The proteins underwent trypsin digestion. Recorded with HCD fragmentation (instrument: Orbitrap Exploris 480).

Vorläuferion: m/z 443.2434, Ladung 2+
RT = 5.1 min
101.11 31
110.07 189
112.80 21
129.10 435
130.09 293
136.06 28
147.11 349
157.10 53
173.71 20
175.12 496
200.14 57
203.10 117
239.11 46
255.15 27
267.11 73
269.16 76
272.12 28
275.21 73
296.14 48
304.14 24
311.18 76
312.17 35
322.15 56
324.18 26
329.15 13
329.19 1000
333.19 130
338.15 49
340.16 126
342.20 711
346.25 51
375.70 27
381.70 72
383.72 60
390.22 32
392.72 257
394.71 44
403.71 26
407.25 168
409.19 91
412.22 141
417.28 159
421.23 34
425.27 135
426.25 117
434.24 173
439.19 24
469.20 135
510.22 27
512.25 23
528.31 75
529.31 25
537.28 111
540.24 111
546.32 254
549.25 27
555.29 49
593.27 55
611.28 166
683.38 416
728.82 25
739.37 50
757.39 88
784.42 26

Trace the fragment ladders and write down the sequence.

Precursor neutral mass is 884.472 Da (m/z 443.2434, charge state 2+).

y ladder, starting at 19.018 for water plus a proton, read from the C-terminus:
y1 147.11: +128.09 = K
y2 275.21: +128.10 = K
y3 346.25: +71.04 = A
y4 417.28: +71.03 = A
y5 546.32: +129.04 = E
y6 683.38: +137.06 = H
y7 784.42: +101.04 = T
Gap from the last y ion to MH+: 101.06 = T

From the N-terminus, the b series, with one proton (1.007) as its origin:
b2 203.10: +202.09 = possibly A + M, or C + V, or T + T (order not shown)
b3 340.16: +137.06 = H
b4 469.20: +129.04 = E
b5 540.24: +71.04 = A
b6 611.28: +71.04 = A
b7 739.37: +128.09 = K
From the last b ion up to MH+ less water: 128.10 = K

Peptide matched to the spectrum: TTHEAAKK, computed mass 884.472 Da.

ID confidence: secure, 99%
Explained peaks: 101.11 is imm K, 110.07 is imm H, 129.10 is y1-18, 130.09 is y1-17, 147.11 is y1, 200.14 is internal AK, 203.10 is b2, 239.11 is internal TH, 267.11 is internal HE, 272.12 is internal EAA, 275.21 is y2, 312.17 is a3, 322.15 is b3-18, 333.19 is y6-18^2, 338.15 is internal HEA, 340.16 is b3, 342.20 is y6^2, 346.25 is y3, 383.72 is y7-18^2, 392.72 is y7^2, 409.19 is internal HEAA, 417.28 is y4, 434.24 is precursor-18^2, 439.19 is internal THEA, 469.20 is b4, 512.25 is a5, 528.31 is y5-18, 540.24 is b5, 546.32 is y5, 593.27 is b6-18, 611.28 is b6, 683.38 is y6, 739.37 is b7, 784.42 is y7